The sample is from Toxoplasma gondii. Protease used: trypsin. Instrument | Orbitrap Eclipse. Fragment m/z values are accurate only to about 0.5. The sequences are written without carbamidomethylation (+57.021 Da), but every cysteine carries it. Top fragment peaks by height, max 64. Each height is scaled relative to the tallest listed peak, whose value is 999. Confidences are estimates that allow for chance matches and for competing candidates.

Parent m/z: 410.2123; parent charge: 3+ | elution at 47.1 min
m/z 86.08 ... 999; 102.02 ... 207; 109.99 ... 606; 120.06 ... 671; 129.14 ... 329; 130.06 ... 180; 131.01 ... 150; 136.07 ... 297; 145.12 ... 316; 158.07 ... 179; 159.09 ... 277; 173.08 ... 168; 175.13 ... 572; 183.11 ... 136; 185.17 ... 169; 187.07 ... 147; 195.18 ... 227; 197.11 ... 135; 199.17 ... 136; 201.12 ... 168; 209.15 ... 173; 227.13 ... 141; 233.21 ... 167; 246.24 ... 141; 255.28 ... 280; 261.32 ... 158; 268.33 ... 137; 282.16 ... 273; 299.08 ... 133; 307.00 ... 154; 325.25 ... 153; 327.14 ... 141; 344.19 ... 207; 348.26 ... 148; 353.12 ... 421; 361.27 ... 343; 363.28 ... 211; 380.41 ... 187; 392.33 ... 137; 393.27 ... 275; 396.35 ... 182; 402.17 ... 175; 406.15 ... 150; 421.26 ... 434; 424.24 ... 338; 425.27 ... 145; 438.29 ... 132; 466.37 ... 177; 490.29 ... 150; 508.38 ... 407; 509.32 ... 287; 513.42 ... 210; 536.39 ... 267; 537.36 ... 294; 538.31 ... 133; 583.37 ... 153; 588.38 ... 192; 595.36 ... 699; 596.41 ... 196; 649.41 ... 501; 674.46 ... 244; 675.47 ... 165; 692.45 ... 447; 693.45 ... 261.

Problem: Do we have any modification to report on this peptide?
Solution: Negative.

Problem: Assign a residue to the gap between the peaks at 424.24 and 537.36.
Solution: The gap equals 113.12 and corresponds to leucine or isoleucine (L/I), which has a residue mass of 113.08.

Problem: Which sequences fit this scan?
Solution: ASGHALPSFWR
Confidence in the match: secure

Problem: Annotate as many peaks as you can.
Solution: 86.08 immonium L/I; 595.36 y4; 120.06 immonium F; 109.99 immonium H; 175.13 y1; 692.45 y5; 353.12 b4; 508.38 y3; 361.27 y2; 424.24 b5; 537.36 b6; 693.45 y5 13C; 344.19 y2-NH3; 596.41 y4 13C; 325.25 a4; 490.29 y3-H2O; 538.31 b6 13C

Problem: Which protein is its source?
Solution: Protease prsW family protein (TGME49_215010, S8EZD4), residues 693 to 703.

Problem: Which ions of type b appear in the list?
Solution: b4, b5 and b6.

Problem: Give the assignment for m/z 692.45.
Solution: Assignment for m/z 692.45: y5, i.e. the last 5 residues (PSFWR), charge 1+.